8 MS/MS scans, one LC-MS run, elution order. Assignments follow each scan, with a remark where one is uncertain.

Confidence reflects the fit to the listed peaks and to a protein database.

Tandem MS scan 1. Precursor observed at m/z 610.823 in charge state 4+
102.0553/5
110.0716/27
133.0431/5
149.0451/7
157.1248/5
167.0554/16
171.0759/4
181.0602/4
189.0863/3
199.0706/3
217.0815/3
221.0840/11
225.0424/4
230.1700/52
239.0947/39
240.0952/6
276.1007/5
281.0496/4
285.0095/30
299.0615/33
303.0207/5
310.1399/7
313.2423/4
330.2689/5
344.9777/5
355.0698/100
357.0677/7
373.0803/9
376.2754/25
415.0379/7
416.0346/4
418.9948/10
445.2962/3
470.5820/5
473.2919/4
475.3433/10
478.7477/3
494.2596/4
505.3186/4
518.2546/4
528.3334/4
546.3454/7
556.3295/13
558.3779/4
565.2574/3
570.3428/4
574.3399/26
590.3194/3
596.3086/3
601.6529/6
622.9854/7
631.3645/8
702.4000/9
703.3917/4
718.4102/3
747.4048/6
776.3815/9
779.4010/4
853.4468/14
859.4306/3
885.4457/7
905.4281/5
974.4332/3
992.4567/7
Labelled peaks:
102.0553	a1
133.0431	immonium C(cam)
189.0863	a2
199.0706	b2-H2O
217.0815	b2
230.1700	whole tag
376.2754	y1
475.3433	y2
546.3454	a3
556.3295	b3-H2O
558.3779	y3-CH4SO
574.3399	b3
622.9854	y12 3+
718.4102	y4-CH4SO
747.4048	y9-CH4SO 2+
779.4010	y9 2+
853.4468	y11-CH4SO 2+
885.4457	y11 2+
Best match: ESK(tmt)PPDSSK(tmt)DEC(cam)M(ox)VK(tmt), likely, 80% / anything else, long shot, 20%

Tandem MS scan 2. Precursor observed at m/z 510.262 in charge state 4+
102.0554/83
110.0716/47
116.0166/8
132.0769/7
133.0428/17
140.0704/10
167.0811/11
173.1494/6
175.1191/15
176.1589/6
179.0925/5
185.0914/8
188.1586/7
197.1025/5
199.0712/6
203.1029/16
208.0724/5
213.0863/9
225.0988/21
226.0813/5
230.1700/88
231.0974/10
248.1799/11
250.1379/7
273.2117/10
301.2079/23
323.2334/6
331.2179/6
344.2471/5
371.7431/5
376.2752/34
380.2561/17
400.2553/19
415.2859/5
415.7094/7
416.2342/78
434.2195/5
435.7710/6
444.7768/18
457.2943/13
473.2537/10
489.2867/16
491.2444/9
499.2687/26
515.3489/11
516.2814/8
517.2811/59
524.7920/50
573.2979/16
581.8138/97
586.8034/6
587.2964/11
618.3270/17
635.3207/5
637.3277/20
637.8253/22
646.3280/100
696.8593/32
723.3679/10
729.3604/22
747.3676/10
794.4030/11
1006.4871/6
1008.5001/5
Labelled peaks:
102.0554	immonium E
133.0428	immonium C(cam)
203.1029	int(TE-CO)
213.0863	int(TE-H2O)
230.1700	whole tag
231.0974	int(TE)
273.2117	a1
301.2079	b1
323.2334	y3 2+
371.7431	y4-NH3 2+
376.2752	y1
380.2561	y4 2+
416.2342	b2
435.7710	y5-H2O 2+
444.7768	y5 2+
489.2867	a3
499.2687	b3-H2O
515.3489	y2-NH3
516.2814	y6-NH3 2+
517.2811	b3
524.7920	y6 2+
573.2979	y7-NH3 2+
581.8138	y7 2+
618.3270	a4
637.3277	y8-H2O 2+
637.8253	y8-NH3 2+
646.3280	b4
696.8593	y9 2+
729.3604	b5-H2O
747.3676	b5
Best match: (tmt)-ADTETENC(cam)ENIRK(tmt), near certain, 99%
Source protein: Mannose-binding protein C (MBL, O02659)
Protein positions: 20-32
Species: Bos taurus
Termini: one end was not made by the enzyme
Stretches of unproven order: I11-R12

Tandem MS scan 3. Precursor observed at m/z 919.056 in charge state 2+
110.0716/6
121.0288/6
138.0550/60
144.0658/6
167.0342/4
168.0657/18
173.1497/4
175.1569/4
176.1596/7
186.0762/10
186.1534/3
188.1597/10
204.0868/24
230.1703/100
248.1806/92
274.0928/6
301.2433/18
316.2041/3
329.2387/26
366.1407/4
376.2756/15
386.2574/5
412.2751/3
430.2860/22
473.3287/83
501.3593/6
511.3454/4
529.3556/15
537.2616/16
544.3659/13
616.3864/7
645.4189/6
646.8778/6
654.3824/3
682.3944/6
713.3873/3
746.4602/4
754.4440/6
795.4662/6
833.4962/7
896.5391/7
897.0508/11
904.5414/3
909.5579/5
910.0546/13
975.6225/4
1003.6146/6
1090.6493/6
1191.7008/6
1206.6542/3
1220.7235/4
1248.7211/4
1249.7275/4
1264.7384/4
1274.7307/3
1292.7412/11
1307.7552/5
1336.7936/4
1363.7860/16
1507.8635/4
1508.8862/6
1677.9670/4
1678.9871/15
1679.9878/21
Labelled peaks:
230.1703	whole tag
301.2433	a1
329.2387	b1
376.2756	y1
412.2751	b2-H2O
430.2860	b2
473.3287	y2
544.3659	int(K(tmt)SV)
682.3944	b9 2+
746.4602	y5
754.4440	y10 2+
909.5579	precursor-H2O 2+
910.0546	precursor-H2O 2+ M+1
1090.6493	b6
1363.7860	b9
1507.8635	y10
Best match: (tmt)-VTSSEK(tmt)SVSPK(tmt) isolated at M+1, near certain, 98%
Source protein: Intersectin 2 (ITSN2, A0A3Q1M100)
Protein positions: 811-821
Species: Bos taurus
Stretches of unproven order: S3-K6, S7-S9

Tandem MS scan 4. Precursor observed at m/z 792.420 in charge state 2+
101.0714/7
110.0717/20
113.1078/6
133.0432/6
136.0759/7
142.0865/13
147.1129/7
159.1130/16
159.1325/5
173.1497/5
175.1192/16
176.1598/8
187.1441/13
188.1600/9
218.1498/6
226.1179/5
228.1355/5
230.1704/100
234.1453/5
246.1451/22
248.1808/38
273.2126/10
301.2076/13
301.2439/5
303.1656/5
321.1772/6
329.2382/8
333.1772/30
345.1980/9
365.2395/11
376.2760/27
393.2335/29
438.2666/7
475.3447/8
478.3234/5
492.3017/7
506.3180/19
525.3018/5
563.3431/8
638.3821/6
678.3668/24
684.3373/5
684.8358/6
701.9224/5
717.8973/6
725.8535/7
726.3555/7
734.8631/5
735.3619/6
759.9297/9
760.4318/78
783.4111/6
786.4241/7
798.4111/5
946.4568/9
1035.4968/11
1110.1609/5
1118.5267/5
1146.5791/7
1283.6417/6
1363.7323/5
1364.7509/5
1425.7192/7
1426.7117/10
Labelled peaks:
101.0714	immonium Q
110.0717	immonium H
133.0432	immonium C(cam)
175.1192	y1
230.1704	whole tag
273.2126	a1
301.2076	b1
345.1980	y5 2+
438.2666	b2
525.3018	b3
638.3821	b4
783.4111	precursor-H2O 2+
786.4241	y6
798.4111	b5
946.4568	y7
1146.5791	y9
1283.6417	y10
Best match: (tmt)-AHSLC(cam)PQLLC(cam)R, very likely, 85% / anything else, long shot, 15%
Source protein: Apolipoprotein C-IV (APOC4, Q3SYR5)
Protein positions: 112-122
Species: Bos taurus
Stretches of unproven order: Q7-C10

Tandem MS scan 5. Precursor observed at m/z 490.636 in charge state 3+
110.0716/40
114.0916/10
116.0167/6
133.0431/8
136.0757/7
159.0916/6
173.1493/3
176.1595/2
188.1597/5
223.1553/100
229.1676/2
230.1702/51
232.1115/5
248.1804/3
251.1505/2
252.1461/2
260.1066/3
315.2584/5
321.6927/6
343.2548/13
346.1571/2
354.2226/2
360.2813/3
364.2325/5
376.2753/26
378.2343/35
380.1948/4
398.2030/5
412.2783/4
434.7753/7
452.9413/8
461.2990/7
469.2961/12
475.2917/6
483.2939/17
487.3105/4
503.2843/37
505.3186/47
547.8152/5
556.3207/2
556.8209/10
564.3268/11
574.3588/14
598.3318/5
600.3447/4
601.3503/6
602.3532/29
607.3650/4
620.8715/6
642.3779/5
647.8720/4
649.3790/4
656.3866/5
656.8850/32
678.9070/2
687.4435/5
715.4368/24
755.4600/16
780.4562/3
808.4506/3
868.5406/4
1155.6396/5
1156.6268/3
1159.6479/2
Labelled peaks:
110.0716	immonium H
230.1702	whole tag
321.6927	y3 2+
376.2753	y1
378.2343	y4 2+
380.1948	int(LHE)
483.2939	b6 2+
487.3105	y2-H2O
505.3186	y2
547.8152	b7 2+
556.8209	y7 2+
642.3779	y3
687.4435	a4
715.4368	b4
755.4600	y4
Best match: K(tmt)NRSLHEK(tmt), toss-up, 50% / (tmt)-KNRSLHEK(tmt), long shot, 20% / anything else, long shot, 30%
Too few site-determining ions to place the modification firmly.

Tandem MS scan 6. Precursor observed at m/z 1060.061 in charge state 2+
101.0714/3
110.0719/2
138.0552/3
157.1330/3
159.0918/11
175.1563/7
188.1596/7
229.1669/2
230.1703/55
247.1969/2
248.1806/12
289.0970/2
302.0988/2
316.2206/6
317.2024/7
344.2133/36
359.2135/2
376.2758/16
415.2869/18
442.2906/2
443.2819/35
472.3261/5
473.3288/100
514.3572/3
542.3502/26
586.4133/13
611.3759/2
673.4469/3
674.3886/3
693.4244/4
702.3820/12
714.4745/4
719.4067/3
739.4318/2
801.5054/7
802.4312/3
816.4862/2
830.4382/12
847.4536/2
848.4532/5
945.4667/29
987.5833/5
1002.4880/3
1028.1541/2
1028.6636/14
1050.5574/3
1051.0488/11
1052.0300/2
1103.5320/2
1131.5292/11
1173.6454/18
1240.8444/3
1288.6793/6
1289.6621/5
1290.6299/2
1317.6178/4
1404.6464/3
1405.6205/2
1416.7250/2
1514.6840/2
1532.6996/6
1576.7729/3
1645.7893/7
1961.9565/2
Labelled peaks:
101.0714	immonium Q
159.0918	immonium W
230.1703	whole tag
289.0970	int(C(cam)Q)
302.0988	int(N(deam)GE)
316.2206	a1
344.2133	b1
376.2758	y1
415.2869	a2
443.2819	b2
473.3288	y2
514.3572	a3
542.3502	b3
586.4133	y3
674.3886	a4
702.3820	b4
714.4745	y4
801.5054	y5
830.4382	b5
945.4667	b6
987.5833	y6
1002.4880	b7
1050.5574	precursor-H2O 2+
1051.0488	precursor-NH3 2+
1103.5320	a8
1131.5292	b8
1173.6454	y8
1288.6793	y9
1317.6178	b9
1404.6464	b10
1416.7250	y10
1514.6840	b11-H2O
1532.6996	b11
1576.7729	y11
1645.7893	b12
Best match: (tmt)-NVVC(cam)QN(deam)GEWSQLPK(tmt) isolated at M+1, very likely, 90%
Source protein: LOC790886 protein (LOC790886, A6QPD4)
Protein positions: 315-328
Species: Bos taurus
Stretches of unproven order: none

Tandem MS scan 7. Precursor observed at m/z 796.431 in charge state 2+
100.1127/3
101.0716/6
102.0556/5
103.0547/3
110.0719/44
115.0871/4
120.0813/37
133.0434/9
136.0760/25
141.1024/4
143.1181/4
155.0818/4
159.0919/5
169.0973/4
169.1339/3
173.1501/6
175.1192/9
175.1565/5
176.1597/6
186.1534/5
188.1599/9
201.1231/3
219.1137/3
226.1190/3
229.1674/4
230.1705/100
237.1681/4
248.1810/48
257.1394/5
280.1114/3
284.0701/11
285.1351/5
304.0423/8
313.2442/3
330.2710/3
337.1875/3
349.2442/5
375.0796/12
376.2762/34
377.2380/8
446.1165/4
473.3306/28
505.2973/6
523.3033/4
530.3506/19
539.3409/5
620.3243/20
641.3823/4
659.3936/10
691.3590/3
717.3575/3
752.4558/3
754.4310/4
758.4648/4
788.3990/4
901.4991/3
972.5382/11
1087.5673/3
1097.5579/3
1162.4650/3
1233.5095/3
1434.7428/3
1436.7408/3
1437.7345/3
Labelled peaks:
101.0716	immonium Q
120.0813	immonium F
136.0760	immonium Y
230.1705	whole tag
349.2442	a1
376.2762	y1
377.2380	b1
505.2973	b2
539.3409	y2
620.3243	b3
691.3590	b4
754.4310	y4
901.4991	y5
972.5382	y6
1087.5673	y7
Best match: (tmt)-FQN(deam)AFSQYK(tmt), near certain, 99%
Stretches of unproven order: S6-Q7

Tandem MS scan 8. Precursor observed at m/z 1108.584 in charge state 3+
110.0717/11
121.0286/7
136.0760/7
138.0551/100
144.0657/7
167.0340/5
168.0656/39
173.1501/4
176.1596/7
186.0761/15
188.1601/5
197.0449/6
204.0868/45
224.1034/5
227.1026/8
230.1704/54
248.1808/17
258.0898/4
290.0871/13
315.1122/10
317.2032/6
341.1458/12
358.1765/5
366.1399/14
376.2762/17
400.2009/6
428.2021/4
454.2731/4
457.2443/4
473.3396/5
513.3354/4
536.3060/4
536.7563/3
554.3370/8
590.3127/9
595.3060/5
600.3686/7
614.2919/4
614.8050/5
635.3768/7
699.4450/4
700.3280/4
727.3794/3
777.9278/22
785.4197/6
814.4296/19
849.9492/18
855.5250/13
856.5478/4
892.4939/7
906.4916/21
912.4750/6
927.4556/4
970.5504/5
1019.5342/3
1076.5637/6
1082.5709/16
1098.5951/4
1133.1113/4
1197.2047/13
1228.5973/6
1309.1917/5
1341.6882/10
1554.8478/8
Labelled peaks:
110.0717	immonium H
136.0760	immonium Y
230.1704	whole tag
376.2762	y1
513.3354	y2
590.3127	b3
600.3686	y3
777.9278	y12 2+
855.5250	y6
912.4750	b6
970.5504	y7
1076.5637	y18 2+
1228.5973	b9
1341.6882	b10
1554.8478	y12
Best match: (tmt)-WSSPPQC(cam)VGLPC(cam)GLPPYVQN(deam)GVVSHK(tmt) isolated at M+1, very likely, 90%
Source protein: Complement factor H (CFH, Q28085)
Protein positions: 928-953
Species: Bos taurus
Stretches of unproven order: W1-S3, P4-Q6, C7-V8, P11-L14, P15-Q19, G21-V23

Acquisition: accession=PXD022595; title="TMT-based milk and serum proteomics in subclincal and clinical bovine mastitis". The sample material stems from Bos taurus. Sample conditions: material: serum. Proteolysis: trypsin. The experiment used Q Exactive as its mass spectrometer.